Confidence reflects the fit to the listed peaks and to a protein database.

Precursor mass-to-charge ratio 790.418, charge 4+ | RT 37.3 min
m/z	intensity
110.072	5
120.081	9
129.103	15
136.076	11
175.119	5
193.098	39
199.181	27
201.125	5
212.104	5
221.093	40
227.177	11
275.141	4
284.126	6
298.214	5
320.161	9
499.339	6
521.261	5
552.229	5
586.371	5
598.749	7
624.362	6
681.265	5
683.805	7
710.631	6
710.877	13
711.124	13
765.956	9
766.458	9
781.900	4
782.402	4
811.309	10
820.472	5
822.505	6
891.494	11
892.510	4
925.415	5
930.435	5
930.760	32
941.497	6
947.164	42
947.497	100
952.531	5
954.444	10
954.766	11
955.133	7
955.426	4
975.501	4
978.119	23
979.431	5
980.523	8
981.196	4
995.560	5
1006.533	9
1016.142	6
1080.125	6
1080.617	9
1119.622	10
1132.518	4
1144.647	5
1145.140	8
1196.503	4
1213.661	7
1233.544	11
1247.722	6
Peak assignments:
m/z 499.339: y4
m/z 586.371: y5
m/z 820.472: y7
m/z 1006.533: y9
m/z 1119.622: y10
m/z 1247.722: y11
m/z 624.362: y11(2+)
m/z 765.956: y14(2+)
m/z 822.505: y15(2+)
m/z 1080.125: y20(2+)
m/z 1144.647: y21(2+)
m/z 947.164: y26(3+)
m/z 221.093: b2
m/z 320.161: b3
m/z 129.103: y1-H2O
m/z 193.098: a2
m/z 284.126: int PAD
m/z 552.229: int PADMH
m/z 681.265: int PADMHE
m/z 110.072: imm(H)
m/z 120.081: imm(F)
m/z 136.076: imm(Y)
m/z 766.458: y14(2+) isotope
m/z 947.497: y26(3+) isotope
m/z 1145.140: y21(2+) isotope
First choice: GYVPADMHEGLSEEIGLIKLDASFSPVRK
Certainty: 90%
Mods: none; Molecular formula: C141H224N36O44S; Monoisotopic mass: 3157.6118 Da; Intensity explained: 54%; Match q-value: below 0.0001; Source protein: DNA-directed RNA polymerase subunit alpha (rpoA, Q72CF4)

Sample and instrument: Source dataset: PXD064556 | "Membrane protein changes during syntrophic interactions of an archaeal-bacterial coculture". Organisms in this study: Nitratidesulfovibrio vulgaris str. Hildenborough and Methanococcus maripaludis S2. Experimental condition: material: whole cells; medium: CCMA medium, anaerobic, 37 °C; time: stationary phase. The protease used was trypsin. Run on Orbitrap Exploris 480, fragmented with HCD.